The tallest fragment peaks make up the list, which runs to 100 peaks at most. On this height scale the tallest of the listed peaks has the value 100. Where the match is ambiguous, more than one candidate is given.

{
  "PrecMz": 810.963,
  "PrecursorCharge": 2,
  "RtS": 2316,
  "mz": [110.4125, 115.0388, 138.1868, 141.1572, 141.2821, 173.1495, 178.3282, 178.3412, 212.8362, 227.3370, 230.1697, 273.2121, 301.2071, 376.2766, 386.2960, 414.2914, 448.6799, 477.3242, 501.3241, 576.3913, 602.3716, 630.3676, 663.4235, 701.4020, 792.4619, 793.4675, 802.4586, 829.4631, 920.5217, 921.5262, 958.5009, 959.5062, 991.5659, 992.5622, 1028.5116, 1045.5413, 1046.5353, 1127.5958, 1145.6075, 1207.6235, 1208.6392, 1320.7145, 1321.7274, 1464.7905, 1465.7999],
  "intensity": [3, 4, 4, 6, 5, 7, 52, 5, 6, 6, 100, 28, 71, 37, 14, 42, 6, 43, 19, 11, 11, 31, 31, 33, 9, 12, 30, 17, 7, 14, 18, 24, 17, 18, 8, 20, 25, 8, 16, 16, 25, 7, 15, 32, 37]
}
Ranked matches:
1. (tmt)-AISEAQESVTK(tmt) 0.99
PTMs: a TMT 6/10/11-plex tag on the N-terminus and a TMT 6/10/11-plex tag on K11
Share of listed intensity explained: 71%
Organism: Homo sapiens
Observed mass: 1619.911 Da
Residues whose order the peaks leave open: none
Peak assignments:
230.1697 → intact tag
273.2121 → a1
301.2071 → b1
376.2766 → y1
386.2960 → a2
414.2914 → b2
477.3242 → y2
501.3241 → b3
576.3913 → y3
602.3716 → a4
630.3676 → b4
663.4235 → y4
701.4020 → b5
792.4619 → y5
802.4586 → precursor-NH3^2+
829.4631 → b6
920.5217 → y6
958.5009 → b7
991.5659 → y7
992.5622 → y7 iso1
1028.5116 → b8-NH3
1045.5413 → b8
1046.5353 → b8 iso1
1127.5958 → b9-NH3
1207.6235 → y9
1320.7145 → y10

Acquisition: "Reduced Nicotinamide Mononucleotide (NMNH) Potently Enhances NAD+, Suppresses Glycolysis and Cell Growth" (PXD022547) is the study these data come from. The sample was taken from Homo sapiens. Proteolytic enzyme: trypsin. Mass spectrometer: Orbitrap Fusion Lumos. Fragmentation method: HCD.